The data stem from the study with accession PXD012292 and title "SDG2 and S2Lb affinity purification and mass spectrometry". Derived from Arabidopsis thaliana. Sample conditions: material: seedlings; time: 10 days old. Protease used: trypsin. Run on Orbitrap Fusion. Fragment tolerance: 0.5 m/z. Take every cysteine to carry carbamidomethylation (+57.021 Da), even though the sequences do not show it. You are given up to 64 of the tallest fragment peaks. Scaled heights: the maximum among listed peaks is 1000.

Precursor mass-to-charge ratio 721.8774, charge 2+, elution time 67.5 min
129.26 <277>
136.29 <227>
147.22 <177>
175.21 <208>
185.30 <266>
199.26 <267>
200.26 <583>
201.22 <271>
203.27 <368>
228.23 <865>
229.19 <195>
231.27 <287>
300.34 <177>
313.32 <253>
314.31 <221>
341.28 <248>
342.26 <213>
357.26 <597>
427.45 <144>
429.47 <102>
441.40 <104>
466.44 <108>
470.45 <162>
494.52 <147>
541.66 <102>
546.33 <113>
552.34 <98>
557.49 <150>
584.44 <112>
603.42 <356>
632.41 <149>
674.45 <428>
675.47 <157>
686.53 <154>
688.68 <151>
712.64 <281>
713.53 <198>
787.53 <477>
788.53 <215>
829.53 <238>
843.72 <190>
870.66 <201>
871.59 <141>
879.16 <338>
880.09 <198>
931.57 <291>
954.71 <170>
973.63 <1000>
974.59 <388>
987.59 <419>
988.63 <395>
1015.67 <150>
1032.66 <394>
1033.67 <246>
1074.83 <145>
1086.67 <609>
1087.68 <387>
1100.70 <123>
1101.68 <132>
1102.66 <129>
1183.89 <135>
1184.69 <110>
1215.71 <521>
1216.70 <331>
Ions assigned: y1 +R at 175.21, y4 +EEL at 546.33, y5 +G at 603.42, y6 +A at 674.45, y7 +I at 787.53, y9 +GE at 973.63, y10 +L at 1086.67, y11 +E at 1215.71, b2 +NL at 228.23, b3 +E at 357.26, b4 +L at 470.45, a2 at 200.26, y6 isotope at 675.47, y7 isotope at 788.53, y9 isotope at 974.59, y10 isotope at 1087.68, y11 isotope at 1216.70
Best hit: NLELGEIAGEELR (0.99)
PTMs: none
Calculated mass: 1441.7413 Da
Share of listed intensity explained: 44%
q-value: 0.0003
Precursor neutral mass: 1441.740 Da
Residues whose order the peaks leave open: N1-L2, G5-E6, E10-L12